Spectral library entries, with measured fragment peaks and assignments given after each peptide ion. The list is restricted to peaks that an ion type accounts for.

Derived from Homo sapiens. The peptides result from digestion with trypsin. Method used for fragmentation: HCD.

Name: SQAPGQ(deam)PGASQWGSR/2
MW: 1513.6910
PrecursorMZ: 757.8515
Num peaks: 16
216.098 23 b2
284.124 22 internal PGQ(deam)
287.135 14 b3
319.173 3 y3
355.162 10 internal APGQ(deam)
473.231 14 y9++
552.244 3 b6-H2O
570.254 5 b6
614.790 32 y12++
650.305 16 y13++
848.398 5 y8
945.453 100 y9
1074.496 4 y10
1131.523 10 y11
1228.570 49 y12
1299.609 8 y13
ID confidence: secure, 99%